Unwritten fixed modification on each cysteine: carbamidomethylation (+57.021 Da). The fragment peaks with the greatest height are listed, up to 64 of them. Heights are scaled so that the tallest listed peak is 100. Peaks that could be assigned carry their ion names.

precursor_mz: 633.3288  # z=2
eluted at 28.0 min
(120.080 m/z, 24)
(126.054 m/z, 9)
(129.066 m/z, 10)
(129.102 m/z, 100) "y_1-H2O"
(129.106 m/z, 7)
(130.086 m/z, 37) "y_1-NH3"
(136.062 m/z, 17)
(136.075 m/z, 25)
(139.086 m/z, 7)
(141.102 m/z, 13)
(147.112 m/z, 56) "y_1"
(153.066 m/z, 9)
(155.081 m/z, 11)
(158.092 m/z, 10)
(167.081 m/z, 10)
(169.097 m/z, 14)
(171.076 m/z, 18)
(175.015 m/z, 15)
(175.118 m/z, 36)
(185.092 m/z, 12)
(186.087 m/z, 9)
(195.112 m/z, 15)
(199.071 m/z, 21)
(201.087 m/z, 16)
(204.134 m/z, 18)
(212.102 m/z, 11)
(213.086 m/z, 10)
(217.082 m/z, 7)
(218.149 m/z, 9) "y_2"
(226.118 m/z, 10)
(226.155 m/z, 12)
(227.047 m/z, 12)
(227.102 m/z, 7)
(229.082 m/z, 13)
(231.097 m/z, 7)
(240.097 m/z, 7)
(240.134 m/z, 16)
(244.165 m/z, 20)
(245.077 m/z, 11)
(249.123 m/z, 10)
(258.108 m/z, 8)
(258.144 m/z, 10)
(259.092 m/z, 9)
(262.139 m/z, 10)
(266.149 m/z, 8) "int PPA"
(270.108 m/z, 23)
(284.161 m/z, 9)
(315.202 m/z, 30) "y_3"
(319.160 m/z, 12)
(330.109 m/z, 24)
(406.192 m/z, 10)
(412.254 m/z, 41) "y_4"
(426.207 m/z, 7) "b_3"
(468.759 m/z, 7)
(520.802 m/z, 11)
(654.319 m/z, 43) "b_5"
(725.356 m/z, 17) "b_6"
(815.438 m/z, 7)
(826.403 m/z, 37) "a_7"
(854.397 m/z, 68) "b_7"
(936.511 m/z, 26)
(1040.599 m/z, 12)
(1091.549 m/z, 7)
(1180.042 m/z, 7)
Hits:
  [+26.0157]-RNEIDAEPPAK - 0.75

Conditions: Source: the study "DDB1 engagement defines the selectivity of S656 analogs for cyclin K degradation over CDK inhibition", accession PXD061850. The sample analysed here came from Homo sapiens. Sample conditions: strain: OCI-AML5; material: cells. Protease for the digest: trypsin. Instrument: Q Exactive HF (fragmentation by HCD).